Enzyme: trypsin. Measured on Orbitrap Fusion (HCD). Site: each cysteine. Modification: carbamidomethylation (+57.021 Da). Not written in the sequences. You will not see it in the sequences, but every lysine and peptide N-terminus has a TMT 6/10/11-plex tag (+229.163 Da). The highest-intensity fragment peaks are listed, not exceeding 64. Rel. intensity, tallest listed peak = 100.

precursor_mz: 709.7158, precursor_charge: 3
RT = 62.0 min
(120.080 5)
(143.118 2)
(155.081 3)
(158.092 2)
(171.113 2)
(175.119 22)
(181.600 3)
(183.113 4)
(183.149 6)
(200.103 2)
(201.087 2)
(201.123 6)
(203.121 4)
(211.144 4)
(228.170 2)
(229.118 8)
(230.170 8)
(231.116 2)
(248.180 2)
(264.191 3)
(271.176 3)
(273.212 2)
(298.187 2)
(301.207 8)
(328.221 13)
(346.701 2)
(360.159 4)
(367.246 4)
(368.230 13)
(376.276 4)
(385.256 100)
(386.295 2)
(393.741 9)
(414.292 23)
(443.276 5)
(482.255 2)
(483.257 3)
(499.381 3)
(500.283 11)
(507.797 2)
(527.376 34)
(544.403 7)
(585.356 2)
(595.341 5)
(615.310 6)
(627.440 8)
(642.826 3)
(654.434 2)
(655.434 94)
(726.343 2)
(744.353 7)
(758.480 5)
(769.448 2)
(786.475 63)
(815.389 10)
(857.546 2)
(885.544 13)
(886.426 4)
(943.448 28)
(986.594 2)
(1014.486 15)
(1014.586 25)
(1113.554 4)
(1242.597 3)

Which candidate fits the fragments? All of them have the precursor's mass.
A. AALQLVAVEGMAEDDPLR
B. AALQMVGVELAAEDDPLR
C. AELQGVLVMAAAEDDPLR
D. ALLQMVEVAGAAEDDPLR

The answer is D, ALLQMVEVAGAAEDDPLR. For the b and y ions, the match counts are 7 for A, 9 for B, 8 for C and 18 for D.

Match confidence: secure, 99%
Peak annotations:
175.119  y1 +R
385.256  y3 +PL
500.283  y4 +D
615.310  y5 +D
744.353  y6 +E
815.389  y7 +A
886.426  y8 +A
943.448  y9 +G
1014.486  y10 +A
1113.554  y11 +V
1242.597  y12 +E
301.207  b1 +A
414.292  b2 +L
527.376  b3 +L
655.434  b4 +Q
786.475  b5 +M
885.544  b6 +V
1014.586  b7 +E
158.092  y1-NH3
271.176  y2-NH3
367.246  y3-H2O
368.230  y3-NH3
483.257  y4-NH3
726.343  y6-H2O
769.448  b5-NH3
273.212  a1
386.295  a2
499.381  a3
627.440  a4
758.480  a5
857.546  a6
986.594  a7
143.118  internal VA-CO
171.113  internal VA
183.149  internal PL-CO
200.103  internal AGA
201.087  internal AE
201.123  internal VE-CO
203.121  internal MV-CO
211.144  internal PL
229.118  internal VE
231.116  internal MV
360.159  internal MVE
230.170  whole tag